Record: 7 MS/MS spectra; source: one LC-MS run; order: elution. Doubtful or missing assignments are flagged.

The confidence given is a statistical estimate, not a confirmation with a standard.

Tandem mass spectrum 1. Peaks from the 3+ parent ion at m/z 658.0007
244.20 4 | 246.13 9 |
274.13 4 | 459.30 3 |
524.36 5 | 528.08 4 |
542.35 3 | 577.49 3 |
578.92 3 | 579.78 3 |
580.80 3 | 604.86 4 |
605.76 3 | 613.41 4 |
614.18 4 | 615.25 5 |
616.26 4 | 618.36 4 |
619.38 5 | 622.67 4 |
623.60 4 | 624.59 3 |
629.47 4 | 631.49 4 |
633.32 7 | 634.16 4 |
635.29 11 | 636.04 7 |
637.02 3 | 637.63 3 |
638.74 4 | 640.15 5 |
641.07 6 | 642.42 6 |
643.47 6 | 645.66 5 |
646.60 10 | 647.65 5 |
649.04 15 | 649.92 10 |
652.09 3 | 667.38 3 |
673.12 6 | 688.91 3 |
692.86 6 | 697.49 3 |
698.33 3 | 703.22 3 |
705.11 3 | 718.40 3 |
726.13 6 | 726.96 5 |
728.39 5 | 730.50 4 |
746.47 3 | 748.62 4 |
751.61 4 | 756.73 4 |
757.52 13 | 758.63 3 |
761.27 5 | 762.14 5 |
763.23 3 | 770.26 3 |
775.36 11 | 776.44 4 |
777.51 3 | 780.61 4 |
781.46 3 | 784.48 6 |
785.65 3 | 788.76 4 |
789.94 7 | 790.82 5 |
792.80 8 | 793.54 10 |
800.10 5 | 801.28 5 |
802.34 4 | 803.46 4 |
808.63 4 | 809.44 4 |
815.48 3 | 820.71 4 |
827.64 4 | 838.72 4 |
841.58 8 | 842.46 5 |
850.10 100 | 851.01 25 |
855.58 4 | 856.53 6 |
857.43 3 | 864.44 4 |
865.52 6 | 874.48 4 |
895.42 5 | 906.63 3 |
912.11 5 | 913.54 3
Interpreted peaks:
mz,ion
459.30,y(4)
757.52,b(13)++
Likeliest peptide: C[Carbamidomethyl]PITESLHYPSVEAQLK
Confidence in the match: 0.55
Other contenders: something else (confidence 0.45)

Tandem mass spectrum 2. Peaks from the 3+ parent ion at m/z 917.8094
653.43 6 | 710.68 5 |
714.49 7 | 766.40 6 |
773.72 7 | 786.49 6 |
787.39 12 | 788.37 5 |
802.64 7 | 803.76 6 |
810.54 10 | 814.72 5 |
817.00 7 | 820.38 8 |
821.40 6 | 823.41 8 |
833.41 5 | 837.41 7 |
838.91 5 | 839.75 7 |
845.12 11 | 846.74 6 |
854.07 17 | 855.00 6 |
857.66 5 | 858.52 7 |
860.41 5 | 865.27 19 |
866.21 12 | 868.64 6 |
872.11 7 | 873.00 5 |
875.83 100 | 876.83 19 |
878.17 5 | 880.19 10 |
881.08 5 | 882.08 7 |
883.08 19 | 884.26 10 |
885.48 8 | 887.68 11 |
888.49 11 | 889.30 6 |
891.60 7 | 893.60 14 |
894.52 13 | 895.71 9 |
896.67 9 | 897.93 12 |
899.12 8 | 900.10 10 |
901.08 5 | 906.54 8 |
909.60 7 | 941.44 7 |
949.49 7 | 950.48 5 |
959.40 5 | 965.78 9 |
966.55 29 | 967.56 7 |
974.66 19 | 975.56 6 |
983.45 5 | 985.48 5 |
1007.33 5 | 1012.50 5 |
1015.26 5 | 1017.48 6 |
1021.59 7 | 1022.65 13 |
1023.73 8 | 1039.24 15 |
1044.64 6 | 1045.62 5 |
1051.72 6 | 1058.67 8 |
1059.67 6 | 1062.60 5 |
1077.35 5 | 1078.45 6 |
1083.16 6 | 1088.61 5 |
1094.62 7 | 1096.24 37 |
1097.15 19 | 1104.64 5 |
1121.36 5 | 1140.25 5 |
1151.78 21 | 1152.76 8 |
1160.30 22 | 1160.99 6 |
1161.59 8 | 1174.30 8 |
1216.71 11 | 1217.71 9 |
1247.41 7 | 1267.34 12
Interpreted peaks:
mz,ion
787.39,b(7)-NH3
788.37,b(7)-NH3 iso1
810.54,y(15)++
820.38,y(8)
845.12,y(16)-H2O++ or y(23)+++
854.07,y(16)++
949.49,y(9)
950.48,y(9) iso1
966.55,b(17)++
974.66,y(18)++
1039.24,y(19)++
1096.24,y(20)++
1160.30,y(21)++
1216.71,y(22)++
1267.34,y(23)++
Likeliest peptide: FATLQNELQSSLDVQKESSGVTTLR
Confidence in the match: 0.99
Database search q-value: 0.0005

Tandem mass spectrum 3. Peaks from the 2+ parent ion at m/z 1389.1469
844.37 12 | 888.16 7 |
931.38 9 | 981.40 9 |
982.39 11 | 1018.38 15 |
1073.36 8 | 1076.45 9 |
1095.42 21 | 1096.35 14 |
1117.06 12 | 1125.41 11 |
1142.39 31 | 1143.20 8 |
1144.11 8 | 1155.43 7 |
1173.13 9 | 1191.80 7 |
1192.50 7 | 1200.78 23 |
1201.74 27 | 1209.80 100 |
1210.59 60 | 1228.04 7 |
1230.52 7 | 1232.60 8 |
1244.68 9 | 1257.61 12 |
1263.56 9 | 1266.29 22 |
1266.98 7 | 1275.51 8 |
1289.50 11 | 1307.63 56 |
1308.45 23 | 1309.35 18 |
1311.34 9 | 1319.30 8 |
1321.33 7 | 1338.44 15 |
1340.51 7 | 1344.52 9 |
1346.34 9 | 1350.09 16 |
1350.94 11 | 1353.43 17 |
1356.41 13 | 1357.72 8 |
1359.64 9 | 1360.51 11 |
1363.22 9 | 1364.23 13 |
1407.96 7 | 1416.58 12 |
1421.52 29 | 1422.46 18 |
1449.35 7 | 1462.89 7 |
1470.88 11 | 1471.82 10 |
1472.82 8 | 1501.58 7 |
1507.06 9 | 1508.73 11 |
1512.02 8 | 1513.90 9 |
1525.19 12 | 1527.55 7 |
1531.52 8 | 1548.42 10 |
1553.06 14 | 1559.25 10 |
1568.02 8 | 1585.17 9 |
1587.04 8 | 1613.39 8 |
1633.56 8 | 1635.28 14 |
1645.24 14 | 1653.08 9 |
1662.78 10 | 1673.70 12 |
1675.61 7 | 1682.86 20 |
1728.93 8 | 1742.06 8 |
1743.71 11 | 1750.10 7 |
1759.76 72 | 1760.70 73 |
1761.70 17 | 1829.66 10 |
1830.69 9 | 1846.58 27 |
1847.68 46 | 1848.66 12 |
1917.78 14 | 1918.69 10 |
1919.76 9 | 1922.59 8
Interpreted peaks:
mz,ion
844.37,y(6)
931.38,b(9)
981.40,y(7)
1018.38,b(10)
1095.42,y(8)
1096.35,y(8) iso1
1192.50,y(9)-H2O
1209.80,y(21)++
1266.29,y(22)++
1289.50,y(10)-H2O
1307.63,y(10)
1308.45,y(10) iso1
1421.52,y(11)
1422.46,y(11) iso1
1470.88,b(14)
1471.82,b(14) iso1
1568.02,b(15)
1662.78,y(13)
1682.86,b(16)
1759.76,y(14)
1760.70,y(14) iso1
1846.58,y(15)
1917.78,y(16)
1918.69,y(16) iso1
Likeliest peptide: FVLPANAFASPLQNPDNHC[Carbamidomethyl]FC[Carbamidomethyl]TEK
Confidence in the match: 0.99
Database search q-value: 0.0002

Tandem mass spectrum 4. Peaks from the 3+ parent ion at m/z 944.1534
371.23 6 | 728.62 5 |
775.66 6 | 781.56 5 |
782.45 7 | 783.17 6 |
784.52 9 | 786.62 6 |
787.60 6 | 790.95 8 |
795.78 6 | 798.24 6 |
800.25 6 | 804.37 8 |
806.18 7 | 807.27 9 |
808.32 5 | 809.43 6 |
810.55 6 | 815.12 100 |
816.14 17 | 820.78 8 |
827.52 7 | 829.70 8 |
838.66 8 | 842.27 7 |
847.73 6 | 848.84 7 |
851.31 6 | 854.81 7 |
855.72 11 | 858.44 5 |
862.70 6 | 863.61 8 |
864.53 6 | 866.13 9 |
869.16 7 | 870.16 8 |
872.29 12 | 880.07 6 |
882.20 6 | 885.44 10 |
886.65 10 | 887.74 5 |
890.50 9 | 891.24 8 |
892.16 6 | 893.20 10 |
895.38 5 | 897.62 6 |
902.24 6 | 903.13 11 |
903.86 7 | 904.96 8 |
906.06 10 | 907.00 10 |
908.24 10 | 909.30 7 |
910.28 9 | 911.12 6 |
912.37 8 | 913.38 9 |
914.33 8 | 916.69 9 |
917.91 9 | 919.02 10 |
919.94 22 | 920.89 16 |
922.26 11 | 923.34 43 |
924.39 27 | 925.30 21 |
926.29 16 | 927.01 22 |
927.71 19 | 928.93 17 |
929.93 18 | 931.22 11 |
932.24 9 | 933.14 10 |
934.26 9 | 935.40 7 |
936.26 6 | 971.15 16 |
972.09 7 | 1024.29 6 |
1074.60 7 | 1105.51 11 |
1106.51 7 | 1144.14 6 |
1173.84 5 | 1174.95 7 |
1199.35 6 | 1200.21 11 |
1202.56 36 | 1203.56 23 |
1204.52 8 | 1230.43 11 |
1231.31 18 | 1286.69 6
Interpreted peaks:
mz,ion
371.23,y(3)
784.52,y(6)
807.27,b(15)++
815.12,y(14)++
863.61,b(16)++
885.44,y(7)
890.50,b(8)
971.15,y(17)++
1074.60,b(10)
1105.51,y(9)
1106.51,y(9) iso1
1202.56,b(11)
1203.56,b(11) iso1
Likeliest peptide: FLLDSKADPSQPPSELGYTWNIPVR
Confidence in the match: 0.99
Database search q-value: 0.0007

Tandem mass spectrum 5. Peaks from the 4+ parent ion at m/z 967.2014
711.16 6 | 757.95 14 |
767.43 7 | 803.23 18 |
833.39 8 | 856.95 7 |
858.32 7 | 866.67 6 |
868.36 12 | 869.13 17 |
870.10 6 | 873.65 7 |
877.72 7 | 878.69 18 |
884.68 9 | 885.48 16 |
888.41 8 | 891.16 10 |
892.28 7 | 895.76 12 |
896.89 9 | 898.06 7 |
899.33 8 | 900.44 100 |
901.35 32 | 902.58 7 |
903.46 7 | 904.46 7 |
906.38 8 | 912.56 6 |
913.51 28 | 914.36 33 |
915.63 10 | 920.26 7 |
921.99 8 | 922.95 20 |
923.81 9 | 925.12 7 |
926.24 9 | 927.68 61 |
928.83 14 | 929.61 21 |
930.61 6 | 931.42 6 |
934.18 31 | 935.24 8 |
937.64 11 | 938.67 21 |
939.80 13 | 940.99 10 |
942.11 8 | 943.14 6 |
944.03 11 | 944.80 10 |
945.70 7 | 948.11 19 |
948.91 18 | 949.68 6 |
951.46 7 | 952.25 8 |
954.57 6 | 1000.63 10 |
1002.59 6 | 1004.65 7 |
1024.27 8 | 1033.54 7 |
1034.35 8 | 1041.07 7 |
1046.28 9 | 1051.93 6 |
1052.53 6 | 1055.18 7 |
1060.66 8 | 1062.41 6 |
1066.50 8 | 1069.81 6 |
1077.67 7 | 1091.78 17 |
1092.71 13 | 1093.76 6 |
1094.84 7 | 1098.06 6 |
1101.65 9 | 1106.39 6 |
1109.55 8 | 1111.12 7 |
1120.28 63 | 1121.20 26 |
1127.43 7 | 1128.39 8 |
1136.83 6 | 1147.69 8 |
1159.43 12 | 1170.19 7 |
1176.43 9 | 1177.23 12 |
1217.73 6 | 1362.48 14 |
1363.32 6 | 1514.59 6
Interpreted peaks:
mz,ion
803.23,y(14)++
900.44,b(18)++
934.18,y(16)++
1000.63,b(20)++
1091.78,y(19)++
1120.28,y(20)++
1127.43,b(12)
1128.39,y(30)+++
1176.43,y(21)++
1514.59,b(15)
Likeliest peptide: AGNALGGVDNEEEEELGDEAMMALDQNLASLFKEQK
Confidence in the match: 0.90
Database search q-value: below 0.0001

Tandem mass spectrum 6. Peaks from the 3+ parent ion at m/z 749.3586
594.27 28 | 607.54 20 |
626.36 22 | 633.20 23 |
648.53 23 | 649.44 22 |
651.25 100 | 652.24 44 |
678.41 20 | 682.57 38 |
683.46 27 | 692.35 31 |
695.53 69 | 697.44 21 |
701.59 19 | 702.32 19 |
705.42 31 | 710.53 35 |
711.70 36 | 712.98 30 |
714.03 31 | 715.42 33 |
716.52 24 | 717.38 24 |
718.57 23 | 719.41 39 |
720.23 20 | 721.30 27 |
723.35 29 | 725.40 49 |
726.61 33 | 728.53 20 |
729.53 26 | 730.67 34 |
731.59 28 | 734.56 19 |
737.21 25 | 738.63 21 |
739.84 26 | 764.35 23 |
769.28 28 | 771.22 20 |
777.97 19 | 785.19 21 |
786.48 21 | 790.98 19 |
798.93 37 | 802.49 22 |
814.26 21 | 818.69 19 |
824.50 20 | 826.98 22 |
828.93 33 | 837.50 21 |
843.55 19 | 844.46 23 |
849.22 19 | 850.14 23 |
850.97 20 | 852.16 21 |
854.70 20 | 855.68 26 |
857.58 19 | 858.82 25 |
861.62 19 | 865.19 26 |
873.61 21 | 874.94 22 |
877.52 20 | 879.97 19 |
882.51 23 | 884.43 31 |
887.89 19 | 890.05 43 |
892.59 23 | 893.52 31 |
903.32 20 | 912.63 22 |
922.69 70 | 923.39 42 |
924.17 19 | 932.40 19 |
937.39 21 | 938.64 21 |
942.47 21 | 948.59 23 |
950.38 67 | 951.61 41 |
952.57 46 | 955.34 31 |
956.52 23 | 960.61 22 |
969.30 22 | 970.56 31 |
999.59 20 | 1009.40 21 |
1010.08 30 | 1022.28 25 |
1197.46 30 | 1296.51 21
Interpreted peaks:
mz,ion
594.27,y(6)
651.25,y(7)
652.24,y(7) iso1
764.35,y(8)
769.28,b(7)
826.98,b(15)++
884.43,b(16)++
893.52,y(9)
937.39,b(8)-H2O
948.59,b(18)++
950.38,y(10)
955.34,b(8)
956.52,b(8) iso1
1009.40,y(19)++
1197.46,b(10)
1296.51,b(11)
Likeliest peptide: DLDPNDVWEIVGELGDGAFGK
Confidence in the match: 0.99
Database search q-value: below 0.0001

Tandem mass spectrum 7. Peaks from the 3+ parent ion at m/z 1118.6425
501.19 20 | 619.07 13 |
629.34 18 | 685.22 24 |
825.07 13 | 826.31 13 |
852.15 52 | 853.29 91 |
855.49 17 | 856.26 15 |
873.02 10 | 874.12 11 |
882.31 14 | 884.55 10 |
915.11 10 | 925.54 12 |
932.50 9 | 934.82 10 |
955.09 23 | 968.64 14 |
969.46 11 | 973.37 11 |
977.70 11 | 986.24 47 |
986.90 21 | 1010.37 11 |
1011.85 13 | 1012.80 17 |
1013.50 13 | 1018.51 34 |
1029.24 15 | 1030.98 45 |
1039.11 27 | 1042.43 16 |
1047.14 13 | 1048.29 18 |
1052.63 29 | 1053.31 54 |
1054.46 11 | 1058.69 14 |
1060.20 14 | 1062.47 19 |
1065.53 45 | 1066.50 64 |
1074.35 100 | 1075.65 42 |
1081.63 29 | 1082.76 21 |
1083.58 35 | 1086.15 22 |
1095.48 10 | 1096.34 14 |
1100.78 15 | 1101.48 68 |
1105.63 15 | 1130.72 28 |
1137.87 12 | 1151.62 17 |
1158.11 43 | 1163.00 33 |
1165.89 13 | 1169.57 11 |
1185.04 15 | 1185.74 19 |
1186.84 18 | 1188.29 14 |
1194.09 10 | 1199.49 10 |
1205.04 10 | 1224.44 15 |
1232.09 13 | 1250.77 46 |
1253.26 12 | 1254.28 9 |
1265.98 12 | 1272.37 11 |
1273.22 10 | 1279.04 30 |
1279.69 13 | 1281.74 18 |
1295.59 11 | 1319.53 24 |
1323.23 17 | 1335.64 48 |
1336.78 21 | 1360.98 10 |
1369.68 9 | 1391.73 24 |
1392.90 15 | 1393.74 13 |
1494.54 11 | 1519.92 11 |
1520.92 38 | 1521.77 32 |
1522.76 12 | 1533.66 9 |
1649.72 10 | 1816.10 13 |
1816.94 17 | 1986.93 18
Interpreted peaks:
mz,ion
685.22,y(6)
852.15,b(16)++
855.49,y(8)
882.31,b(9)
968.64,y(9)
969.46,y(9) iso1
1029.24,b(20)++
1066.50,b(11)
1081.63,y(10)
1082.76,y(10) iso1
1151.62,y(11)-NH3
1279.04,b(25)++
1335.64,b(26)++
1391.73,b(27)++
1816.10,b(17)
1816.94,b(17) iso1
Likeliest peptide: ALVIAPLFGIAQVVYFLGIAESLLGLLQEPQA
Confidence in the match: 0.90
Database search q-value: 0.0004

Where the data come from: Organism(s): Mus musculus. Experimental condition: material: pulmonary artery smooth muscle cells; genotype: BMPR2 mutant, PERK conditional knockout; treatment: hypoxia. Peptides were produced with trypsin as the protease. The measurements were made on Orbitrap Fusion ETD. Fragments were measured at unit resolution, so match them within 0.5 m/z.